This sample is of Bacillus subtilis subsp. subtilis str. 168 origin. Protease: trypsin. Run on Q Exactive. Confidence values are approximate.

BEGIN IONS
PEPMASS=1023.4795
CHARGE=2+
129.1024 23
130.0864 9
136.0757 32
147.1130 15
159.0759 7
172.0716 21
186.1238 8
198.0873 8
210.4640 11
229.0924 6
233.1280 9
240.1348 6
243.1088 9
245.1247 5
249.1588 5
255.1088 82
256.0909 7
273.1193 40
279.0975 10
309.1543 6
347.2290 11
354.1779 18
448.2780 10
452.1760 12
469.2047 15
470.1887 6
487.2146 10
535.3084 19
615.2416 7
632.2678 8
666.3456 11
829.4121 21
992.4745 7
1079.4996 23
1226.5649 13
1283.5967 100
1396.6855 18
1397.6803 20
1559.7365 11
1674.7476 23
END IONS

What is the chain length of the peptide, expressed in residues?
Residues: 18.

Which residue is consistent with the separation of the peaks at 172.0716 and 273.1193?
gap=101.0477; residue=threonine (T); residue mass=101.0477

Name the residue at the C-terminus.
K, that is, lysine.

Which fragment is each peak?
129.1024 = y1-H2O; 130.0864 = y1-NH3; 136.0757 = imm Y; 147.1130 = y1; 159.0759 = GT internal; 172.0716 = b2; 245.1247 = a3; 255.1088 = b3-H2O; 256.0909 = b3-NH3; 273.1193 = b3; 279.0975 = DY internal; 347.2290 = y3; 354.1779 = b4-H2O; 448.2780 = y4; 469.2047 = b5-H2O; 470.1887 = b5-NH3; 487.2146 = b5; 535.3084 = y5; 632.2678 = b6-H2O; 666.3456 = y6; 829.4121 = y7; 992.4745 = y8; 1079.4996 = y9; 1226.5649 = y10; 1283.5967 = y11; 1396.6855 = y12; 1397.6803 = y12 iso1; 1559.7365 = y13

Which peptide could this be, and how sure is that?
NGTVDYLGFSYYMSTTVK (99%)